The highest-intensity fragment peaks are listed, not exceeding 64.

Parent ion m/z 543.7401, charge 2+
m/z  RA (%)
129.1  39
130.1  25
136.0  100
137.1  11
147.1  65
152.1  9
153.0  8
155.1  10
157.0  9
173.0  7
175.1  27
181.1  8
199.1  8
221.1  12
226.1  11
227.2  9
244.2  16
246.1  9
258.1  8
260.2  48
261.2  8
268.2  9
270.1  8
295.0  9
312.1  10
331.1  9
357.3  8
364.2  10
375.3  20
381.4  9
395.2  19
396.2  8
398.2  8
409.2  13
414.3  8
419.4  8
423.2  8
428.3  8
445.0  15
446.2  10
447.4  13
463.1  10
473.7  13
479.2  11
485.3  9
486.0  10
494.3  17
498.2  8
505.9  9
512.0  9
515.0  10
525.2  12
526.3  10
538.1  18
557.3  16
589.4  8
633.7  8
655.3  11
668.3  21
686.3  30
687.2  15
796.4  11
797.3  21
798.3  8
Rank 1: SSQES(+79.97)LDIK (confidence 0.99)
Modifications: phosphorylation on S5
Chemical formula: C41H72N11O21P
Intensity explained: 31%
Backbone bonds with an ion: 4 of 8
Order taken from the database: Q3-E4, S5-L6, I8-K9
What each peak is:
- y1-H2O, 129.1
- y1 or a2, 147.1
- b2-H2O, 157.0
- b2, 175.1
- y2, 260.2
- y3-H2O, 357.3
- y3, 375.3
- b4-H2O, 414.3
- y5-H3PO4, 557.3
- y5, 655.3
- y6-H3PO4, 686.3
- y6-H3PO4 13C, 687.2

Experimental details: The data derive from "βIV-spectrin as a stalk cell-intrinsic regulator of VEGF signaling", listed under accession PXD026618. Sample origin: Mus musculus. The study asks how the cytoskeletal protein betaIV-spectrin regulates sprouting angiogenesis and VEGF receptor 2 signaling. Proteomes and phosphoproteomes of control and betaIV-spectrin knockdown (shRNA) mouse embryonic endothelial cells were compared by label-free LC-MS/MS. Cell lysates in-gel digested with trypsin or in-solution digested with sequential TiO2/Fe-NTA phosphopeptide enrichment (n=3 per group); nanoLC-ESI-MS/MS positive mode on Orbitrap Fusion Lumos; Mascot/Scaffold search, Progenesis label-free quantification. Conditions of this sample: material: endothelial cells; extract: phosphopeptide enrichment, TiO2. Analysis was carried out on Orbitrap Fusion Lumos. Fragment masses are of low resolution, good to about 0.5 m/z.